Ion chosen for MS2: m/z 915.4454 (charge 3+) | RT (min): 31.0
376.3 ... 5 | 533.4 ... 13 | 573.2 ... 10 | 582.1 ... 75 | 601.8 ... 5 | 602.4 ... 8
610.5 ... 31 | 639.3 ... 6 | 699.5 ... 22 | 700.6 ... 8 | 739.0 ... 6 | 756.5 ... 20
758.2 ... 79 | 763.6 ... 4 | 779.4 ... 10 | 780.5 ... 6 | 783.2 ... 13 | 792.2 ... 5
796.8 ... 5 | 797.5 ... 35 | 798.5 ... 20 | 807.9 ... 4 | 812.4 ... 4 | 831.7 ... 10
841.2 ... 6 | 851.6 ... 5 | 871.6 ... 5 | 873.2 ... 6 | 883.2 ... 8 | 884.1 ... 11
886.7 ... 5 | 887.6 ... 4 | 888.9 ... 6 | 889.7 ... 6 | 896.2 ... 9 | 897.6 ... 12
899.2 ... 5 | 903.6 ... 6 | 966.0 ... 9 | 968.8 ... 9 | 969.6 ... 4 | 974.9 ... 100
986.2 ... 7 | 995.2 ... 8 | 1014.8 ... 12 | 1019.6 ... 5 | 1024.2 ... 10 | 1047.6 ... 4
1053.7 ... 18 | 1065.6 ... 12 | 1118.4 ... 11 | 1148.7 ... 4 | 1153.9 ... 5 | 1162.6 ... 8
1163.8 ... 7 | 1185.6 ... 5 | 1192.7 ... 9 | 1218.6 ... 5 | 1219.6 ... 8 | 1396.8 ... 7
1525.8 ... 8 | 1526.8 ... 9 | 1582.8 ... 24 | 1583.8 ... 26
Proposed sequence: HVTTAEGTPGTTDQEGPPPDGPPEK(+229.16) - very strong, 99%
PTMs: a TMT 6/10/11-plex tag on K25
Theoretical neutral mass: 2743.3140 Da
Precursor error: +0.1 ppm
Matched intensity: 72%
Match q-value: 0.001
Source protein: AT-rich interactive domain-containing protein 1A (ARID1A, O14497)
Ion assignments: {"376.3": "y1", "533.4": "y8^2+", "582.1": "y9^2+", "602.4": "y3", "610.5": "y10^2+", "639.3": "b6", "699.5": "y4", "700.6": "y4 isotope", "739.0": "y12^2+", "756.5": "y5", "763.6": "b15^2+", "779.4": "b8-H2O", "780.5": "b8-H2O isotope", "783.2": "b16-H2O^2+", "792.2": "b16^2+", "797.5": "b8", "798.5": "b8 isotope", "831.7": "b17-H2O^2+", "871.6": "y6", "897.6": "y15^2+", "968.8": "y7", "969.6": "y7 isotope", "974.9": "y17^2+", "986.2": "b20-H2O^2+", "995.2": "b20^2+", "1014.8": "b21-H2O^2+ or b21-NH3^2+", "1047.6": "y8-H2O", "1053.7": "y19^2+", "1065.6": "y8", "1118.4": "y20^2+", "1153.9": "y21^2+", "1162.6": "y9", "1163.8": "y9 isotope", "1219.6": "y10", "1396.8": "b14", "1525.8": "b15", "1526.8": "b15 isotope", "1582.8": "b16", "1583.8": "b16 isotope"}

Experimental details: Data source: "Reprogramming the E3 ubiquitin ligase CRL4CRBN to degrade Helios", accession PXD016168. Derived from Homo sapiens. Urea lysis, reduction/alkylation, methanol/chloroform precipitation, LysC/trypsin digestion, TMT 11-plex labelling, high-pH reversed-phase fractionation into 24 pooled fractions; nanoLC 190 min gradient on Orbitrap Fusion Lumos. Conditions of this sample: run type: fraction series; strain: Jurkat; material: cells; health: T-cell acute lymphoblastic leukemia cell line; time: 4 hours; tmt channels: vehicle (DMSO) x3, ALV1 1 µM, ALV2 1 µM; fraction: 13. Peptides were produced with trypsin as the protease. Peptides were fragmented with CID and the spectra were recorded on Orbitrap Fusion Lumos. MS2 resolution: low (0.5 m/z tolerance).